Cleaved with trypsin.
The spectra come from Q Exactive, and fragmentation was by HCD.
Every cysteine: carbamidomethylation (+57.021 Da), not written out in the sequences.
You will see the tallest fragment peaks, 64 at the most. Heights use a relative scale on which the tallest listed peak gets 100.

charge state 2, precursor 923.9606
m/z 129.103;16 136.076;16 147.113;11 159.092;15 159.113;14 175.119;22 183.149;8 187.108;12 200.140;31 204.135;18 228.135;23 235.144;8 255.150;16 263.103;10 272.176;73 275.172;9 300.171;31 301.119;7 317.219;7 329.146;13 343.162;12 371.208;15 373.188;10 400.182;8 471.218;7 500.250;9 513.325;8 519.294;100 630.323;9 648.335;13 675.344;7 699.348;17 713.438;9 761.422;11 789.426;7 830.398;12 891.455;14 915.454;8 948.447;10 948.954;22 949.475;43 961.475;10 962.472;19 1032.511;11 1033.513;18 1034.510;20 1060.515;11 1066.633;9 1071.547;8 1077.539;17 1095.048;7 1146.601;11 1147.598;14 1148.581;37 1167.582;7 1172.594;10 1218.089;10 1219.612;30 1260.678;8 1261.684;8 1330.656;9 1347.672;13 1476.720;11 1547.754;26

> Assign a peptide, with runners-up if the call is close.
WIAEQAAQGMLEPFQK [secure]

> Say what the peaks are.
129.103	y(1)-H2O
147.113	y(1)
159.092	imm(W)
272.176	a(2)
275.172	y(2)
300.171	b(2)
329.146	AEQ internal
371.208	b(3)
373.188	PFQ internal
400.182	AEQA internal
500.250	b(4)
519.294	y(4)
630.323	y(5)-H2O
648.335	y(5)
699.348	b(6)
761.422	y(6)
915.454	precursor-NH3²⁺
949.475	y(8)
1060.515	y(9)-NH3
1077.539	y(9)
1148.581	y(10)
1219.612	y(11)
1330.656	y(12)-NH3
1347.672	y(12)
1476.720	y(13)
1547.754	y(14)